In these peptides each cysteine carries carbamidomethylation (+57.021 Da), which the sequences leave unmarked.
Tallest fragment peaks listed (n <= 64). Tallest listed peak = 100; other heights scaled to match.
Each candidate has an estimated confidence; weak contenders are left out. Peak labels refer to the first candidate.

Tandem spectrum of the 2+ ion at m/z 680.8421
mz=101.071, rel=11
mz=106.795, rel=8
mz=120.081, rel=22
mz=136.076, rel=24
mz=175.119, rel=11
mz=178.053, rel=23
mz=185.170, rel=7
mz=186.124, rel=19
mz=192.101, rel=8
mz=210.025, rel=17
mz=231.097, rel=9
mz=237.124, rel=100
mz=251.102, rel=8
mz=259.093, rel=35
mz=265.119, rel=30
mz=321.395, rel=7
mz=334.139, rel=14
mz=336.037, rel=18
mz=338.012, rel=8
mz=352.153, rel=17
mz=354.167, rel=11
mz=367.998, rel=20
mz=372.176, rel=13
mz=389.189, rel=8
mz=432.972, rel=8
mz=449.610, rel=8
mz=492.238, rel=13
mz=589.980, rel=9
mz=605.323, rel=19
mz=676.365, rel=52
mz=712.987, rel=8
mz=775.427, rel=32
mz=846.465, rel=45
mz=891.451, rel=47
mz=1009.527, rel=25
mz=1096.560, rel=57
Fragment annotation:
- 175.12: y1 +R
- 492.24: y4 +STE
- 605.32: y5 +L
- 676.37: y6 +A
- 775.43: y7 +V
- 846.47: y8 +A
- 1009.53: y9 +Y
- 1096.56: y10 +S
- 265.12: b2 +TY
- 352.15: b3 +S
- 334.14: b3-H2O
- 237.12: a2
- 231.10: int. TE
- 251.10: int. YS
- 136.08: imm Y
Top hit: TYSYAVALSTER 0.99
Modified residues: none
Error: +1.9 ppm
Matched intensity: 59%
Cleavages seen: 8 of 11
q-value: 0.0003
Order not fixed by the main ion series: T1-Y2, S9-E11

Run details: Protein cleavage by trypsin. Run on Q Exactive, fragmented with HCD.